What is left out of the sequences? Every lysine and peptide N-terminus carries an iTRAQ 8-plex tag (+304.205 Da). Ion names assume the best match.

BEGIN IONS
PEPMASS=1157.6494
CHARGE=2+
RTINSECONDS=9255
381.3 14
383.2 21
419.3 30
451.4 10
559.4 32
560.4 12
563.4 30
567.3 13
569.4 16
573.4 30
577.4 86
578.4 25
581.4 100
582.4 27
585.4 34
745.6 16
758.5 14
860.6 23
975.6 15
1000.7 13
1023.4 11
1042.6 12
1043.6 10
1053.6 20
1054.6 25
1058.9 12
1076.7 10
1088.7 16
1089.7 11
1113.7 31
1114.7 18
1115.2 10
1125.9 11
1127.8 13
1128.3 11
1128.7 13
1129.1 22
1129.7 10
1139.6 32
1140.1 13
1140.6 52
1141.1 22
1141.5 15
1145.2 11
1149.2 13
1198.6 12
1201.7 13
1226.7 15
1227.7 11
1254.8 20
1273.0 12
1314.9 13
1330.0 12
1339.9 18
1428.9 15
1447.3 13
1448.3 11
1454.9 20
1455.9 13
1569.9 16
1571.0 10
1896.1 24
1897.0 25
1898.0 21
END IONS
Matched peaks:
419.3  b1
451.4  y1
581.4  y2-NH3
582.4  y2-NH3 isotope
745.6  y3
758.5  b4
860.6  y4
975.6  y5
1000.7  b6
1088.7  y6
1089.7  y6 isotope
1113.7  b7
1114.7  b7 isotope
1201.7  y7
1226.7  b8
1227.7  b8 isotope
1314.9  y8
1339.9  b9
1428.9  y9
1454.9  b10
1455.9  b10 isotope
1569.9  b11
1571.0  b11 isotope
1896.1  y13
1897.0  y13 isotope
Top hit: NPELQNLLLDDFFK
Chance of being right: 0.99
Modifications: only the fixed ones
Chemical formula: C93[13C]14H168N24[15N]2O30
Calculated monoisotopic mass: 2313.2830 Da
Precursor mass error: +0.5 ppm
Explained intensity: 41%
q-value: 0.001
Residues the ladder does not order: P2-L4

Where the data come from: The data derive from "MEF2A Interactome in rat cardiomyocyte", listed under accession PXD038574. Organism: Rattus norvegicus. Sample conditions: strain: Sprague Dawley; material: primary neonatal cardiomyocytes; treatment: anti-Flag immunoprecipitation; medium: DMEM/F12 with 10% fetal bovine serum; mixed conditions: 3 Flag-MEF2A transfected and 3 non-transfected control IPs. Proteolysis was carried out with trypsin. The spectra come from Orbitrap Fusion, and fragmentation was by CID. Low-resolution MS/MS; allow 0.5 m/z on fragment masses.